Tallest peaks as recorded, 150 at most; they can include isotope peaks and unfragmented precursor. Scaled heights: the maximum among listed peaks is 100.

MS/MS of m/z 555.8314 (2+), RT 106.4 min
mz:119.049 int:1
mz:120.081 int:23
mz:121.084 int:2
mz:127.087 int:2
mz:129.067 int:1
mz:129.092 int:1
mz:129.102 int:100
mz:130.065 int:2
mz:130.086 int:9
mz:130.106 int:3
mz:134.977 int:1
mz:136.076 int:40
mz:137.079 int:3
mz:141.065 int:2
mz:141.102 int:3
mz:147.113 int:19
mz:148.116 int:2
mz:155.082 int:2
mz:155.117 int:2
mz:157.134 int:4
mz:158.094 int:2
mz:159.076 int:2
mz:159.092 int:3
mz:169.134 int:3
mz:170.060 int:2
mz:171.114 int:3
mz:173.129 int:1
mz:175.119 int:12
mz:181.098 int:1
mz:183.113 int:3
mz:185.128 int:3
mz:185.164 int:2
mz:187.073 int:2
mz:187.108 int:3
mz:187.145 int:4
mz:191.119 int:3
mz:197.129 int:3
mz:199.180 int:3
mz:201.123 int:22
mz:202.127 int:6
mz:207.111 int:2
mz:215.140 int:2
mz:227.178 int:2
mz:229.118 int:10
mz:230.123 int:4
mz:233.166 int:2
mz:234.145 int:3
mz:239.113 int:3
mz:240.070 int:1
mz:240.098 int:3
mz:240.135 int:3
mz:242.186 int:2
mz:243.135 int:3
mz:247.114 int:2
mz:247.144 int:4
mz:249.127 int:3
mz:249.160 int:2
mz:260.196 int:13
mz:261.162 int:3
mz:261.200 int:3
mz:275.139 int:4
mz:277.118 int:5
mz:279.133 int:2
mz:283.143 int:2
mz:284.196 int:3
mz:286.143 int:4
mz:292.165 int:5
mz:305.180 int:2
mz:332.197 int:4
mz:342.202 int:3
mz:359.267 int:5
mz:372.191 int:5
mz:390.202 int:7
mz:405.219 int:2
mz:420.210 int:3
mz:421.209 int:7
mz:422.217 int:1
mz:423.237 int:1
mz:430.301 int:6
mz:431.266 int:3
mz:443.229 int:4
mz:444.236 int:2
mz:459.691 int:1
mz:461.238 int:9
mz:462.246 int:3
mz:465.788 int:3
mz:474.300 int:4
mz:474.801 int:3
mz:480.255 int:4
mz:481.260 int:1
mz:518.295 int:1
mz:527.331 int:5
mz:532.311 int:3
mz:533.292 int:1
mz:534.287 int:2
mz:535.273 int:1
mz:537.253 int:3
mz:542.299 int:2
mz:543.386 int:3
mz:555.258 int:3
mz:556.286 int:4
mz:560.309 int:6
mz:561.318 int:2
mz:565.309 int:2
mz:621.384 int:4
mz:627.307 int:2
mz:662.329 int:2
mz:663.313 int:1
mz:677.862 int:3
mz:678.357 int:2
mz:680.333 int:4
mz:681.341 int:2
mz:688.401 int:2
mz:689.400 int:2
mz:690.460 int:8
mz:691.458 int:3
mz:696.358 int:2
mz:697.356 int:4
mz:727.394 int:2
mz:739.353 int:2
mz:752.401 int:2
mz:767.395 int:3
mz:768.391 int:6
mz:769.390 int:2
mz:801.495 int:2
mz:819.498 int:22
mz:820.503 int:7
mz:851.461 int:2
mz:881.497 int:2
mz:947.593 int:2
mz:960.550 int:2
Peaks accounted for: y1-H2O (129.102), immonium Y (136.076), immonium F (120.081), y7 (819.498), y1 (147.113), y2 (260.196), EFLA internal (461.238), y1-NH3 (130.086), y6 (690.460), b3 (421.209), EFL internal (390.202), y7 isotope (820.503), y4 (430.301), b2 (292.165), EFL-H2O internal (372.191), y3 (359.267), y8++ (474.300), FLA internal (332.197), b2-NH3 (275.139), y8++ isotope (474.801), immonium Y isotope (137.079), EFLA internal isotope (462.246), FLAV internal (431.266), y6 isotope (691.458), y2 isotope (261.200), y5 (543.386), y8-NH3++ (465.788), y1-H2O isotope (130.106), LAV internal (284.196), immonium F isotope (121.084), y7-H2O (801.495), b6 (752.401), y8 (947.593), b7 (851.461), y2-H2O (242.186), y1 isotope (148.116), KEFL internal (518.295), b3 isotope (422.217)
Best hit: YKEFLAVLK
Confidence: 0.99
Molecular formula: C55H87N11O13; Precursor error: -0.2 ppm; Share of listed intensity explained: 56%; Bond coverage: 8 of 8; Protein: Extra-cytoplasmic Solute Receptor protein (bug, Q1LR19); Position in protein: 141-149

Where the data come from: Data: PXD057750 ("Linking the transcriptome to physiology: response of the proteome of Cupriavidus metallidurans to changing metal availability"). The biological source of the sample is Cupriavidus metallidurans CH34. Sample conditions: medium: Tris-buffered mineral salt medium with sodium gluconate. Protease for the digest: trypsin. Mass spectrometer Orbitrap Exploris 480, fragmentation HCD.